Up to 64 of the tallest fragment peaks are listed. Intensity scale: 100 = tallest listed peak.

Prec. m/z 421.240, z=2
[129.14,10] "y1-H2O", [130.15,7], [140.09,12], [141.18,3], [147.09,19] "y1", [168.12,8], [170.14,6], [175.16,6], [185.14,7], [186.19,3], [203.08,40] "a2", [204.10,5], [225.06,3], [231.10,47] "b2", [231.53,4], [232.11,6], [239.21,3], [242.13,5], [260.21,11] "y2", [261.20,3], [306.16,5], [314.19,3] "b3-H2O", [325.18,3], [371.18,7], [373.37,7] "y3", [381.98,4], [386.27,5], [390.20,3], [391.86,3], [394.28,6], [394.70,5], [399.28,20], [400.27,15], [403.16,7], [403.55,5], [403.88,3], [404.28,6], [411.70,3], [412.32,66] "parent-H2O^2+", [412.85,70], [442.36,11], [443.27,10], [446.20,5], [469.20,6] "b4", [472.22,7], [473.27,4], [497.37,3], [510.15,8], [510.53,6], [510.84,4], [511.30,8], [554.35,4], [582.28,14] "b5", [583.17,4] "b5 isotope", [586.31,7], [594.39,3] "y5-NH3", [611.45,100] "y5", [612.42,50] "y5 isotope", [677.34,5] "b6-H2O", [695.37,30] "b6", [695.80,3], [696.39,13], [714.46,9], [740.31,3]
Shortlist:
  TETHILK [99%]
PTMs: none | Theoretical neutral mass: 840.4705 Da | Share of listed intensity explained: 54% | Cleavages seen: 4 of 6 | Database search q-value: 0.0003 | Protein: Non-specific serine/threonine protein kinase (AB1Y20_003527, A0AB34J709) | Protein positions: 135-141 | Organism: Prymnesium parvum

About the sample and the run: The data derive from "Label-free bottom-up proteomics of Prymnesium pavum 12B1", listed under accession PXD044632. The sample under study is from Prymnesium parvum. Sample details: strain: 12B1; material: lyophilized cell pellet; extract: tryptic peptides (urea/SDS lysate). For digestion, trypsin was used. Instrument = Orbitrap Fusion; fragmentation = CID. The fragment scans are low resolution (about ±0.5 m/z).